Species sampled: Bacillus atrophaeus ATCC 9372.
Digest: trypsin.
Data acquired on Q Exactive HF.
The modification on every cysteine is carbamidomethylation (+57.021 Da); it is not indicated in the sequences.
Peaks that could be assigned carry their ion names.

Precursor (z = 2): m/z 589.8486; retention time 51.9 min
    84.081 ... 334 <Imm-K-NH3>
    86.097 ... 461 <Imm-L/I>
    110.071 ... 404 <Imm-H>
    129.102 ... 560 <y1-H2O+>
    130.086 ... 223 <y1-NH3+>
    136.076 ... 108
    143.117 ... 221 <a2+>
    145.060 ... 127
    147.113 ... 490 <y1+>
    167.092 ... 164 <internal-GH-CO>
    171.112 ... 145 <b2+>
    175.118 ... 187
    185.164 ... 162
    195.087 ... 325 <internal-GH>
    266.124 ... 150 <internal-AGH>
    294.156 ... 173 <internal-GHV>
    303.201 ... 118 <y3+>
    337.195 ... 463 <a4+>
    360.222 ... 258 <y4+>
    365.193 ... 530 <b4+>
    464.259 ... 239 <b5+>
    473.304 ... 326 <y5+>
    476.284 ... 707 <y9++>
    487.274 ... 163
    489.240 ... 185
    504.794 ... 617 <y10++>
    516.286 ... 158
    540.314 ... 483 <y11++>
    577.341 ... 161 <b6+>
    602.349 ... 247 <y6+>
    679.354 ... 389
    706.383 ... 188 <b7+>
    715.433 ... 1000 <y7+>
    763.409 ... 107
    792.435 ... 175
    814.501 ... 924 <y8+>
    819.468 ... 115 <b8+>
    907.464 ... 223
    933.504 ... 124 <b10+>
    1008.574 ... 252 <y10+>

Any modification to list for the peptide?
Nope.

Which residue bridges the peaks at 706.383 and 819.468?
The gap amounts to 113.085; the matching residue is leucine or isoleucine (L/I) at residue mass 113.084.

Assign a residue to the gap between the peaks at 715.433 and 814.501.
Measured gap 99.068 versus residue mass 99.068: a match to valine (V).

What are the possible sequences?
- VAGHVLEIGGVK - 99%
Likely interfering peptide: SGEDLYNQVR (2+), giving b2+ 145.060, y1+ 175.118, y4+ 516.286, y5+ 679.354, y6+ 792.435, y7+ 907.464